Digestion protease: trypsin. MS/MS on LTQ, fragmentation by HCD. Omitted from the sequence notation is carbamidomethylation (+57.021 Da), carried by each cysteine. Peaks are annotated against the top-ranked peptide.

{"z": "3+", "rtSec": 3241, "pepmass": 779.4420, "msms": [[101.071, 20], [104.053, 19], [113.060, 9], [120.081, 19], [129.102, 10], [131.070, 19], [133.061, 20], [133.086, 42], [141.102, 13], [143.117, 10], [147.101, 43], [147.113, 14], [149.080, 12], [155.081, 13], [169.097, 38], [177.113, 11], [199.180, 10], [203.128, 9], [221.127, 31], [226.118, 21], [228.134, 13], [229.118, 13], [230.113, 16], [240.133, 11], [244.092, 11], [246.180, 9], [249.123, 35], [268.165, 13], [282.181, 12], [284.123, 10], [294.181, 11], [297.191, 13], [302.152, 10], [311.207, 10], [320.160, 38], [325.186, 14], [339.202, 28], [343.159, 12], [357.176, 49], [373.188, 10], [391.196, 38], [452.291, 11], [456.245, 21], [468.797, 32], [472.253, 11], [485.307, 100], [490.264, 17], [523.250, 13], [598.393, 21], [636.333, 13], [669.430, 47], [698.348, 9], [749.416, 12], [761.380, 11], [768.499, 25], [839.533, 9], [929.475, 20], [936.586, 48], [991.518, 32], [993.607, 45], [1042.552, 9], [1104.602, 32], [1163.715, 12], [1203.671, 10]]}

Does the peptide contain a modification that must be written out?
None.

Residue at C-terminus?
K, lysine.

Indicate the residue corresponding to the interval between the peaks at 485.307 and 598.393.
A difference of 113.086 is observed; it matches leucine or isoleucine (L/I), residue mass 113.084.

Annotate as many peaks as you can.
immonium M (104.053), immonium F (120.081), y(1)-H2O (129.102), int. PA-CO (141.102), y(1) (147.113), int. GP (155.081), int. PA (169.097), a(2) (221.127), int. GPA (226.118), int. AVG (228.134), int. PAA (240.133), y(2) (246.180), b(2) (249.123), int. IGP (268.165), int. PAI (282.181), int. DPA (284.123), b(3)-H2O (302.152), b(3) (320.160), int. GIGP (325.186), int. IGPA (339.202), b(4)-H2O (373.188), b(4) (391.196), y(10)++ (468.797), b(5)-H2O (472.253), y(5) (485.307), b(5) (490.264), y(6) (598.393), y(7) (669.430), b(8) (761.380), y(8) (768.499), y(9) (839.533), b(10) (929.475), y(10) (936.586), y(11) (993.607), b(11) (1042.552), y(13) (1163.715)

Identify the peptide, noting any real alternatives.
1. TFAAVGVDPAIMGIGPAVAIPAAVK (99%)

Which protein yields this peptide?
3-ketoacyl-CoA thiolase 2, peroxisomal (PED1, Q56WD9), residues 322 to 346.

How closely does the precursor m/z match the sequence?
The calculated m/z equals 779.4397; accordingly, the error equals +2.9 ppm.

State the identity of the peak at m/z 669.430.
The peak at m/z 669.430 is the ion y(7), which here means the last 7 residues (AIPAAVK), charge 1+.

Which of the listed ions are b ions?
b2, b3, b4, b5, b8, b10 and b11.